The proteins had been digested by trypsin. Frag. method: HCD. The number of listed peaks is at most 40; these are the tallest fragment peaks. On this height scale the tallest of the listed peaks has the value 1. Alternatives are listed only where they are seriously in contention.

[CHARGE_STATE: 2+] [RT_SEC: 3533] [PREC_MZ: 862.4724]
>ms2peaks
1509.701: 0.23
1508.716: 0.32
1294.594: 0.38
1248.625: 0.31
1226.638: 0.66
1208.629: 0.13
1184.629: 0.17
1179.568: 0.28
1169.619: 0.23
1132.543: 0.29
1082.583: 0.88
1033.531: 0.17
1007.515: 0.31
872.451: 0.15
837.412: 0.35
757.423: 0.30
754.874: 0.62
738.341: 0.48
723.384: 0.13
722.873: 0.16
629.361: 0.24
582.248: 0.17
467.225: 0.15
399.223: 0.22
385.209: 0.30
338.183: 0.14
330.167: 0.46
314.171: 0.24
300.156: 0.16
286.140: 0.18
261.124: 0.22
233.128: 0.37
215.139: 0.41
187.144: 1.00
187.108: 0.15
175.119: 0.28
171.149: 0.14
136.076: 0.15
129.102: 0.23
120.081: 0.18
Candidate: VVDALGSPIDGAGPINTK (0.90)
Modified residues: none
Chemical formula: C75H126N20O26
Matched intensity: 34%
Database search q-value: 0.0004
Precursor neutral mass: 1722.930 Da
Order taken from the database: V1-D3, P8-I9, G11-A12, G13-K18
Annotated peaks:
- y11+, 1082.583
- y13+, 1226.638
- b4+, 385.209
- y8+, 757.423
- b3+, 314.171
- y6+, 629.361
- y12+, 1169.619
- y1-H2O+, 129.102
- VDAL internal, 399.223
- VDA internal, 286.140
- DAL internal, 300.156
- y9+, 872.451
- a2+, 171.149
- y13-H2O+, 1208.629